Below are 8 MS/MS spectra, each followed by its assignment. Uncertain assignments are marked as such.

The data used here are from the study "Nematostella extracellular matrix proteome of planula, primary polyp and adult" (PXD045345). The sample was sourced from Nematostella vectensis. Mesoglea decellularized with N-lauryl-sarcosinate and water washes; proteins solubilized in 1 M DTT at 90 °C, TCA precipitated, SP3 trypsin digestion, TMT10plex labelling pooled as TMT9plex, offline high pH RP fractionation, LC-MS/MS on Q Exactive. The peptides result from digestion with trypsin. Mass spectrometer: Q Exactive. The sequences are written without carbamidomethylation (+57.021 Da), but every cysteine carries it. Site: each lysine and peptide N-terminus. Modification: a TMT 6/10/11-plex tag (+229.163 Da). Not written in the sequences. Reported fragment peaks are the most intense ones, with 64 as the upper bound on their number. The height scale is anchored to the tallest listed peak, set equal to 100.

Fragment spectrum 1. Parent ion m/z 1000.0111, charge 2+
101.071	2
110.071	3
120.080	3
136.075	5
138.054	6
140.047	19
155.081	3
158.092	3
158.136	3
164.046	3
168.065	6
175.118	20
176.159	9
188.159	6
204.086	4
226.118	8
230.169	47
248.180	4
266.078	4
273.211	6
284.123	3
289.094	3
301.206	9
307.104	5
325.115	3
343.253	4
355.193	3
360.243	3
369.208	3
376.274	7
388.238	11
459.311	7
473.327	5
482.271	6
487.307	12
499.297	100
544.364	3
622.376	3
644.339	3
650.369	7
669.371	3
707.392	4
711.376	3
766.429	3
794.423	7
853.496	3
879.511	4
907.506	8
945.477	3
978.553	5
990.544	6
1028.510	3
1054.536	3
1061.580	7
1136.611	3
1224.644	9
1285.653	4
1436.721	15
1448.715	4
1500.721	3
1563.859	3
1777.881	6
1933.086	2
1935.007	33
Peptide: ASVYGSLM(ox)AYPDPQVR
Chance of being right: 99%
Matched peaks: 101.071 Imm-Q | 136.075 Imm-Y | 158.092 y1-NH3 | 175.118 y1 | 226.118 internal-PQ | 230.169 tag ion | 273.211 a1 | 301.206 b1 | 360.243 a2 | 388.238 b2 | 459.311 a3 | 482.271 y4-NH3 | 487.307 b3 | 499.297 y4 | 622.376 a4 | 650.369 b4 | 707.392 b5 | 711.376 y6 | 766.429 a6 | 794.423 b6 | 879.511 a7 | 907.506 b7 | 945.477 y8 | 990.544 b8-CH4SO | 1028.510 y9-CH4SO | 1054.536 b8 | 1061.580 b9-CH4SO | 1224.644 b10-CH4SO | 1285.653 y12-CH4SO | 1436.721 b12-CH4SO | 1448.715 y13-CH4SO | 1500.721 b12

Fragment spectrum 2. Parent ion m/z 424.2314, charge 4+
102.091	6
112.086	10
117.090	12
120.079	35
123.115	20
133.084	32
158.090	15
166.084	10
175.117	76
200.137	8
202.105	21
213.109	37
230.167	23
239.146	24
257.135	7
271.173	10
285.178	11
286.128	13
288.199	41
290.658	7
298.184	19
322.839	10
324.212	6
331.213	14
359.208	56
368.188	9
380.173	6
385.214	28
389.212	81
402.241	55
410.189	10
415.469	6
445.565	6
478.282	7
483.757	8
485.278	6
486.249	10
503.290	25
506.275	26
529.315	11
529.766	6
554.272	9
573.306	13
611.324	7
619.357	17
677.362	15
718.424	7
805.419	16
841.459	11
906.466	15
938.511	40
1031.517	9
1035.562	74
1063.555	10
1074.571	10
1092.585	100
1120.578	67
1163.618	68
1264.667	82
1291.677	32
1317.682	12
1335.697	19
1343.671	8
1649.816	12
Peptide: no reliable match

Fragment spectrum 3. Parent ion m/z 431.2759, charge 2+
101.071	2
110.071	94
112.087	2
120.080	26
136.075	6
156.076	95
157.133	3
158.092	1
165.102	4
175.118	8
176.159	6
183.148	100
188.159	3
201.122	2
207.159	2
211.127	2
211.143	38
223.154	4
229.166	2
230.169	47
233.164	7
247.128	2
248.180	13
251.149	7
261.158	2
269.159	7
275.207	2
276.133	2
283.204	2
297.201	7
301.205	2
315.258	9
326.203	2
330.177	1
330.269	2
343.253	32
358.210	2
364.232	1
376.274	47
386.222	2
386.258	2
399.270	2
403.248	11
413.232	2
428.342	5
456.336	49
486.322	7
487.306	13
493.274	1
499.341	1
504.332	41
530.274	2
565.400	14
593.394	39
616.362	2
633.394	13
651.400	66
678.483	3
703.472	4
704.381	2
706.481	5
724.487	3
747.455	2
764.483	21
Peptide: no confident match

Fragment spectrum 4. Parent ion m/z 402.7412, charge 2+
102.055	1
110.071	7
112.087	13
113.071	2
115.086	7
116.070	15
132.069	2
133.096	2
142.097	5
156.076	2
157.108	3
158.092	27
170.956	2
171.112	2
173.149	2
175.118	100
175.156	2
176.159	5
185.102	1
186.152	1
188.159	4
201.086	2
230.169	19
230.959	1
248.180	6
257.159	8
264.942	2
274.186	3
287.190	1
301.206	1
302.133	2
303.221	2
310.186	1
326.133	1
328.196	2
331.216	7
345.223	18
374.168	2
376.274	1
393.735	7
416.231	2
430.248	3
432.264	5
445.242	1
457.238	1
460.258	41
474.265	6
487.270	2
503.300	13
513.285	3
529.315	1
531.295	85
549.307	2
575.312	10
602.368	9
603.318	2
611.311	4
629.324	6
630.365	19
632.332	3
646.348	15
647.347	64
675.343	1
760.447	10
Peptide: unassigned

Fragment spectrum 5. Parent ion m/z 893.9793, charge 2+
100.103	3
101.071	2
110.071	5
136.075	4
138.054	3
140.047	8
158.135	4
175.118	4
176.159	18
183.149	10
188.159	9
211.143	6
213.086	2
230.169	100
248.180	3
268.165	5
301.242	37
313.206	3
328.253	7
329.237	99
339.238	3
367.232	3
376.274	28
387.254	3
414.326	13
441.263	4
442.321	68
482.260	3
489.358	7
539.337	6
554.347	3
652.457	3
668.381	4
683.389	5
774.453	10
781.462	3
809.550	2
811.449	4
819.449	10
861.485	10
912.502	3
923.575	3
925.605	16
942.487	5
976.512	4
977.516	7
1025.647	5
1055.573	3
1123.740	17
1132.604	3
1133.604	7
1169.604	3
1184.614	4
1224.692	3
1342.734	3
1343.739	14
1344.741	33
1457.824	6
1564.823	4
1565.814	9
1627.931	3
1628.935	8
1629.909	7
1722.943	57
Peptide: M(ox)QLEQMIEYK
Chance of being right: 80%
Matched peaks: 101.071 Imm-Q | 136.075 Imm-Y | 230.169 tag ion | 376.274 y1 | 441.263 b2-CH4SO | 539.337 y2 | 554.347 b3-CH4SO | 668.381 y3 | 683.389 b4-CH4SO | 781.462 y4 | 811.449 b5-CH4SO | 912.502 y5 | 942.487 b6-CH4SO | 1055.573 b7-CH4SO | 1169.604 y7 | 1184.614 b8-CH4SO

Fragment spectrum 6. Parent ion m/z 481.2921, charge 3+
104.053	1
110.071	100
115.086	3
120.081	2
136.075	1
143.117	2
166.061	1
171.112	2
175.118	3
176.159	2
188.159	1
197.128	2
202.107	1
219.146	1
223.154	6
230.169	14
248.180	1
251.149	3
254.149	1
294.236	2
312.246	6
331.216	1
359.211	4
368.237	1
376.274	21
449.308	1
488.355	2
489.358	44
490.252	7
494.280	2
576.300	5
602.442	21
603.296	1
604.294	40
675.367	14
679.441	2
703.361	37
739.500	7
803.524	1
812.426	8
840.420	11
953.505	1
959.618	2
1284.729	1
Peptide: EMNVHILK
Chance of being right: 98%
Matched peaks: 104.053 Imm-M | 110.071 Imm-H | 223.154 internal-HI-CO | 230.169 tag ion | 251.149 internal-HI | 331.216 a1 | 359.211 b1 | 376.274 y1 | 489.358 y2 | 490.252 b2 | 576.300 a3 | 602.442 y3 | 604.294 b3 | 675.367 a4 | 703.361 b4 | 739.500 y4 | 812.426 a5 | 840.420 b5 | 953.505 b6

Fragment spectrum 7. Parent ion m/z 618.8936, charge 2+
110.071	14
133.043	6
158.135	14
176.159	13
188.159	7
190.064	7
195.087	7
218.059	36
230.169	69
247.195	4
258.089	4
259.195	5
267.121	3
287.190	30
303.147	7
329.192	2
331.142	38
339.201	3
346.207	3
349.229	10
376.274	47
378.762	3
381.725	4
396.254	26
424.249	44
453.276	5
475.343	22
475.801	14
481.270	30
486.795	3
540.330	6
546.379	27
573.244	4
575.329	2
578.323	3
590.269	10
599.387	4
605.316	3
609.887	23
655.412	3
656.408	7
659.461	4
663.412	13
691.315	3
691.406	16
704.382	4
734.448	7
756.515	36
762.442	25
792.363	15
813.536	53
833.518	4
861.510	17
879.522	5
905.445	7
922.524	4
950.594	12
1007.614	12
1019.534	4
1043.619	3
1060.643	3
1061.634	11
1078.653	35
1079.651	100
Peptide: GHGPLAVK
Chance of being right: 99%
Matched peaks: 110.071 Imm-H | 195.087 internal-HG | 230.169 tag ion | 259.195 a1 | 287.190 b1 | 339.201 internal-GPLA | 346.207 b5(2+) | 376.274 y1 | 378.762 y5(2+) | 381.725 b6(2+) | 396.254 a2 | 424.249 b2 | 453.276 a3 | 475.343 y2 | 475.801 y7(2+) | 481.270 b3 | 546.379 y3 | 578.323 b4 | 609.887 p-H2O(2+) | 659.461 y4 | 663.412 a5 | 691.406 b5 | 734.448 a6 | 756.515 y5 | 762.442 b6 | 813.536 y6 | 833.518 a7 | 861.510 b7 | 950.594 y7

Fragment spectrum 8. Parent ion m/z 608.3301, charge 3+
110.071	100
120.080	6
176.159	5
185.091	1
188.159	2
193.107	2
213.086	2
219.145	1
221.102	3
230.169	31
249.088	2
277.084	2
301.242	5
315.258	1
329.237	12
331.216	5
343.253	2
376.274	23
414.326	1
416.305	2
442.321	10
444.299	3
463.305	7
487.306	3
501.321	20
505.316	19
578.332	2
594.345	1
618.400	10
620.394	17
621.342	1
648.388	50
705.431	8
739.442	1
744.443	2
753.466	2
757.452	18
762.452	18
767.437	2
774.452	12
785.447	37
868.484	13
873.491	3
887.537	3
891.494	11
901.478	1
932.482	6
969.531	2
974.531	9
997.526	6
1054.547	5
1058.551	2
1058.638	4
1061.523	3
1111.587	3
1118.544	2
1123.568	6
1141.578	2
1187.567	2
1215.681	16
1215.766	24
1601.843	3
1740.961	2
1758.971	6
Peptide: TIGFHM(ox)EGSLEK
Chance of being right: 99%
Matched peaks: 110.071 Imm-H | 120.080 Imm-F | 230.169 tag ion | 249.088 internal-M(ox)E-CO | 277.084 internal-M(ox)E | 331.216 b1 | 376.274 y1 | 416.305 a2 | 444.299 b2 | 487.306 y2-H2O | 501.321 b3 | 505.316 y2 | 618.400 y3 | 620.394 a4 | 648.388 b4 | 705.431 y4 | 744.443 y5-H2O | 757.452 a5 | 762.452 y5 | 767.437 b5-H2O | 785.447 b5 | 868.484 b6-CH4SO | 873.491 y6-H2O | 891.494 y6 | 932.482 b6 | 974.531 y7-CH4SO | 997.526 b7-CH4SO | 1054.547 b8-CH4SO | 1061.523 b7 | 1111.587 y8-CH4SO | 1118.544 b8 | 1141.578 b9-CH4SO | 1187.567 b9-H2O